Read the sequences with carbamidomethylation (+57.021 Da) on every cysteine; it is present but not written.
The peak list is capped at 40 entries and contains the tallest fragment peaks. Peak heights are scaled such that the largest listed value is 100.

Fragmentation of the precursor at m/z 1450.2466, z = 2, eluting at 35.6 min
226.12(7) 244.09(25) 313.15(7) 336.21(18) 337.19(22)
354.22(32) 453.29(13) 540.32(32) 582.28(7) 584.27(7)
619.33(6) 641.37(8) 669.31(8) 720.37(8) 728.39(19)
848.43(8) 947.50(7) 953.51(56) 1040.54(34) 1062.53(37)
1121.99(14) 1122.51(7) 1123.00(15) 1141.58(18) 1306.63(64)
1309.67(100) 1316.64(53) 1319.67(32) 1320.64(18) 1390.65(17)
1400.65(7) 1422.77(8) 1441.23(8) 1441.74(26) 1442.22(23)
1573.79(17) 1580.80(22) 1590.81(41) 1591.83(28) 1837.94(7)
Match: K(+8.01)QEGPATQVDSAVGTLPATSPQSTSVQAK(+8.01) (firm)
Precursor error: -4.1 ppm; Matched intensity: 65%; Bonds covered: 16 of 28; Neutral mass: 2898.479 Da
Matched peaks: PQ internal (226.12), SPQ internal (313.15), y3-H2O (336.21), y3-NH3 (337.19), y3 (354.22), y4 (453.29), y5 (540.32), PATSPQ internal (582.28), b6 (619.33), y6 (641.37), b7 (720.37), y7 (728.39), b8 (848.43), b9 (947.50), y9 (953.51), y10 (1040.54), b10 (1062.53), y11 (1141.58), y13 (1309.67), b13 (1319.67), y14 (1422.77), prec-H2O++ (1441.23), prec-NH3++ (1441.74), b16-NH3 (1573.79), b16 (1590.81)

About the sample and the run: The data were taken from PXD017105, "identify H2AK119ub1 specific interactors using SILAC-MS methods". Species: Homo sapiens. Conditions of this sample: strain: HEK293T; material: nuclear extract pull-down; extract: mononucleosome pull-down, in-gel digest; bait: H2AK119ub1 mononucleosome and unmodified H2A mononucleosome mixed. The sample was digested using trypsin. Run on Q Exactive, fragmented with HCD.